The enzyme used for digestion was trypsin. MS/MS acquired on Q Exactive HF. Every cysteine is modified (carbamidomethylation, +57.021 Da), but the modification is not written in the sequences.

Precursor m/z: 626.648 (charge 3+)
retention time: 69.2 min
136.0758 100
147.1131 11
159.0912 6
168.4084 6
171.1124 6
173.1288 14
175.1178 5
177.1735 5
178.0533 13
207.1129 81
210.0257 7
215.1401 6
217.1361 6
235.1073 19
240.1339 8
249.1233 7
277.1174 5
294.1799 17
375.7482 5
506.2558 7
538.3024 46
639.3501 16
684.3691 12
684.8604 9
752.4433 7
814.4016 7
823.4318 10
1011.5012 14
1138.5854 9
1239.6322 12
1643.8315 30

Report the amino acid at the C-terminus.
K (lysine).

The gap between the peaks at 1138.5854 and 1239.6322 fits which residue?
The residue mass of threonine (T) is 101.0477, which matches the gap of 101.0468.

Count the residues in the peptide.
It contains 15 residues.

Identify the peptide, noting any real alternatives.
AYFEKTQEELTPFFK, 99%

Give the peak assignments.
136.0758 = immonium Y, 147.1131 = y1, 207.1129 = a2, 215.1401 = LT internal, 235.1073 = b2, 249.1233 = FE-CO internal, 277.1174 = FE internal, 294.1799 = y2, 538.3024 = y4, 639.3501 = y5, 684.3691 = y11^2, 752.4433 = y6, 1138.5854 = y9, 1239.6322 = y10, 1643.8315 = y13

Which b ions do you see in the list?
b2.

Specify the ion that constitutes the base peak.
m/z 136.0758 corresponds to immonium Y, i.e. the immonium ion of tyrosine.

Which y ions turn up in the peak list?
y1, y2, y4, y5, y6, y9, y10, y11 and y13.

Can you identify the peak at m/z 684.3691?
The peak at m/z 684.3691 comes from y11^2, that is, the last 11 residues (KTQEELTPFFK), charge 2+.